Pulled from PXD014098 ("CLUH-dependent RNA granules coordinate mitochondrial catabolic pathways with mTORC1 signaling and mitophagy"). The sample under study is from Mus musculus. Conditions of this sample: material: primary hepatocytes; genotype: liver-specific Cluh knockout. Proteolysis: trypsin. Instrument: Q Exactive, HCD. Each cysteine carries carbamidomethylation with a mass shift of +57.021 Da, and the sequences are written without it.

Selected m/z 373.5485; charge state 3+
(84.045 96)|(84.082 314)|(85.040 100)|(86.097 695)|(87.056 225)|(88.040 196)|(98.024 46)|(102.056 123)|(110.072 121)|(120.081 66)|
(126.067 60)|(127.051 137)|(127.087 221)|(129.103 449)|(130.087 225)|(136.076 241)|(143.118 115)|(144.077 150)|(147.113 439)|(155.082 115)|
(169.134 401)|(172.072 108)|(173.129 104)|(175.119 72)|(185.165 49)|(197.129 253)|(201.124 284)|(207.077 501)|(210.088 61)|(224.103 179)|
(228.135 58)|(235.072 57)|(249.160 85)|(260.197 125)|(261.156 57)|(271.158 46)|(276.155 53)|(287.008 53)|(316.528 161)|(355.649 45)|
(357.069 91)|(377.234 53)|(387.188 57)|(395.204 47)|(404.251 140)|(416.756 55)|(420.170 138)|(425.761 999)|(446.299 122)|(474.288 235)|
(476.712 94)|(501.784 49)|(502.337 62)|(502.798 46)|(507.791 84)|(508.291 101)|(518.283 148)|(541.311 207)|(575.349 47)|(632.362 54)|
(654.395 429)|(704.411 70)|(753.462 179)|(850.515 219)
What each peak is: 147.113 = y1, 260.197 = y2, 404.251 = y4, 541.311 = y5, 271.158 = y5(2+), 654.395 = y6, 753.462 = y7, 377.234 = y7(2+), 850.515 = y8, 425.761 = y8(2+), 474.288 = y9(2+), 316.528 = y9(3+), 502.798 = y10(2+), 172.072 = b2, 129.103 = y1-H2O, 130.087 = y1-NH3, 416.756 = y8-H2O(2+), 87.056 = a1, 144.077 = a2, 127.087 = internal-GP-CO, 155.082 = internal-GP, 169.134 = internal-PV-CO, 197.129 = internal-PV, 395.204 = internal-IHSG, 84.082 = immonium K-NH3, 86.097 = immonium L/I, 110.072 = immonium H
Sequence: NGPPVIHSGIK
Probability correct: 99%
Intensity explained: 63%
Backbone bonds with an ion: 9 of 10
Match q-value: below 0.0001
Species: Mus musculus
Stretches of unproven order: S8-G9